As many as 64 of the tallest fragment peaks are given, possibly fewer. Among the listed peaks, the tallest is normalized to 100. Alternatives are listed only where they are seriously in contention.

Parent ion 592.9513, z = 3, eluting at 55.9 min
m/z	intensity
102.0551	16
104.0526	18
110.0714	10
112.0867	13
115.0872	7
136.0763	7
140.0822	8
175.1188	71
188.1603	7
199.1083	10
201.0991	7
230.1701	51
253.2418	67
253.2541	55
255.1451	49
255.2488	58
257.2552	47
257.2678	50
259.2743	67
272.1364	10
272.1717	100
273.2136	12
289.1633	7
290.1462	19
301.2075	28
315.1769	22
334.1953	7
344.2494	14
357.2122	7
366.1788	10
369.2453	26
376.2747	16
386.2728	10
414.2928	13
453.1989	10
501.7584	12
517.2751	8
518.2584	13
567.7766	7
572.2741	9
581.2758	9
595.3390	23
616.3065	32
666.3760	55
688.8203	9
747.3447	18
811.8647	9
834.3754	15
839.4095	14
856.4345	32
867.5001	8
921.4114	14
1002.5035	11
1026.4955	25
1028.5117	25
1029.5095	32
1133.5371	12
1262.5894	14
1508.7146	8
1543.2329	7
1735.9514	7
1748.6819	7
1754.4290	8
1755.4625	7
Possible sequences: {"[+229.1629]-RPEEN[+0.9840]SSMTNEPR": "95%"}
Modifications: a TMT 6/10/11-plex tag on the N-terminus and deamidation on N5
Mass error: +0.5 ppm
Cleavages seen: 9 of 12
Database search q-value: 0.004
Protein match: Plasminogen activator inhibitor 1 RNA-binding protein (MGAL_10B089879, A0A8B6ER32)
Residues: 112-124
Matched peaks:
m/z 102.06: immonium E
m/z 104.05: immonium M
m/z 112.09: immonium R-NH3
m/z 175.12: y1
m/z 230.17: whole tag
m/z 255.15: y2-NH3
m/z 272.17: y2
m/z 386.27: b1
m/z 572.27: b8-H2O^2+
m/z 581.28: b8^2+
m/z 595.34: b3-NH3
m/z 616.31: y5
m/z 688.82: b10^2+
m/z 747.34: y6
m/z 834.38: y7
m/z 839.41: b5-NH3
m/z 856.43: b5
m/z 921.41: y8
m/z 1262.59: b9

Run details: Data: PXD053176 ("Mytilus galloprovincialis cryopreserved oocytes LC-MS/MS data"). The sample derives from Mytilus galloprovincialis. Sample details: material: oocytes; multiplexed conditions: seawater control, DMSO 1.5 M, ethylene glycol 1.5 M, each cryoprotectant with flash freezing or monitored slow freezing; fraction: 1. Proteins were digested with trypsin. Data acquired on LTQ Orbitrap Elite.